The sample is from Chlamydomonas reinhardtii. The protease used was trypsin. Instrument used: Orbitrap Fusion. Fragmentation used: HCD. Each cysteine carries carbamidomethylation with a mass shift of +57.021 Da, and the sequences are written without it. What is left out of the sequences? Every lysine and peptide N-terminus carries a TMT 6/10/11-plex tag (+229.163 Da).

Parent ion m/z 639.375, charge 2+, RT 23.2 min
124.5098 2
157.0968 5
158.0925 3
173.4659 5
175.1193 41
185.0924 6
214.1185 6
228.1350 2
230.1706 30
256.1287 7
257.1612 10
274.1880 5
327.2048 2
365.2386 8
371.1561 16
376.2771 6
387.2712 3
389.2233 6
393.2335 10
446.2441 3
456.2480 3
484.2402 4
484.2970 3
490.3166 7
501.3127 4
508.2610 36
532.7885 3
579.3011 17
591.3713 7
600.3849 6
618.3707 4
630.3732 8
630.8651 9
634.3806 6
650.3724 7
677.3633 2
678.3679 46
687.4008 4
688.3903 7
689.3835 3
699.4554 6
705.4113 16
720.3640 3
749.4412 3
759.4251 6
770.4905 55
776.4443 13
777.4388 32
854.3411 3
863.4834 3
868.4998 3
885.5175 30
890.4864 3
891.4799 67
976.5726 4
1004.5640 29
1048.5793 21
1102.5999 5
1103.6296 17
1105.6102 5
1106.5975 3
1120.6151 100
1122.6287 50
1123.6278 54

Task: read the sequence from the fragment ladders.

The precursor is at m/z 639.375, its charge is 2+, and its neutral mass is 1276.735 Da.

The y series goes from the C-terminus, and its starting value is water plus a proton (19.018):
y1 175.1193: +156.1015 = R
y2 274.1880: +99.0687 = V
y3 387.2712: +113.0832 = L/I
y4 501.3127: +114.0415 = N
y5 600.3849: +99.0722 = V
y6 699.4554: +99.0705 = V
y7 770.4905: +71.0351 = A
y8 885.5175: +115.0270 = D
MH+ exceeds the last y ion by 392.23, corresponding to Y with the terminal +229.16

b ladder from the N-terminus, baseline proton = 1.007:
b1 393.2335: +392.2262 = Y with the terminal +229.16
b2 508.2610: +115.0275 = D
b3 579.3011: +71.0401 = A
b4 678.3679: +99.0668 = V
b5 777.4388: +99.0709 = V
b6 891.4799: +114.0411 = N
b7 1004.5640: +113.0841 = L/I
b8 1103.6296: +99.0656 = V
Mass difference, last b ion to MH+ minus H2O: 156.10 = R

The sequence assigned to this spectrum is YDAVVNIVR, and its computed mass is 1276.734 Da. The mass differences alone cannot distinguish L from I.

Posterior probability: 99%
Fragment annotation:
ion	m/z
y(1) +R	175.1193
y(2) +V	274.1880
y(3) +I	387.2712
y(4) +N	501.3127
y(5) +V	600.3849
y(6) +V	699.4554
y(7) +A	770.4905
y(8) +D	885.5175
b(1) +Y	393.2335
b(2) +D	508.2610
b(3) +A	579.3011
b(4) +V	678.3679
b(5) +V	777.4388
b(6) +N	891.4799
b(7) +I	1004.5640
b(8) +V	1103.6296
y(1)-NH3	158.0925
y(2)-NH3	257.1612
b(5)-H2O	759.4251
a(1)	365.2386
a(4)	650.3724
a(5)	749.4412
a(6)	863.4834
a(7)	976.5726
precursor-H2O^2	630.3732
precursor-NH3^2	630.8651
internal VN	214.1185
internal NI	228.1350
internal VNI	327.2048
cleaved tag	230.1706